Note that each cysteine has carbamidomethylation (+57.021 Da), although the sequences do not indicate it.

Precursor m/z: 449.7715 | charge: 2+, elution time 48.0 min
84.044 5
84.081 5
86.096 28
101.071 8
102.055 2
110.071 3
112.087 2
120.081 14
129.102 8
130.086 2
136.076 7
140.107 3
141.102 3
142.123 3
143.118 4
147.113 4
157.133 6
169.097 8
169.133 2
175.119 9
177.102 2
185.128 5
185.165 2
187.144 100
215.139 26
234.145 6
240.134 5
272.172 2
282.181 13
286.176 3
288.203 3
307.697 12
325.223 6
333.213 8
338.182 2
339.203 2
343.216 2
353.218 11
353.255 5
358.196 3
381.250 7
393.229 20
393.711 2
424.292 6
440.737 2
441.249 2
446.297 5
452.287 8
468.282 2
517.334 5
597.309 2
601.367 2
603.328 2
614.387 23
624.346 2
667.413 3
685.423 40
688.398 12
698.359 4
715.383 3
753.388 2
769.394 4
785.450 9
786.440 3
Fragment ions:
175.12	y1 +R
288.20	y2 +L
601.37	y4 +K[Propionyl]E
688.40	y5 +S
785.45	y6 +P
393.23	y6(2+)
84.04	imm. E-H2O
86.10	imm. L/I
102.06	imm. E
112.09	imm. R-NH3
Proposed peptide: IPSK[Propionyl]ELR, probability 0.70; else LPVSDVLR, probability 0.05; else anything else, probability 0.25
Another sequence also explains some of the peaks.

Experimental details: The study's record names Escherichia coli and Homo sapiens. Recorded for this sample: strain: A549; material: cells; treatment: no fixation; dose: 1 mM labeling reagent; time: 30 min labeling; medium: Ham's F-12K with 10% FBS. Protease used: trypsin. MS/MS on Orbitrap Eclipse, fragmentation by HCD.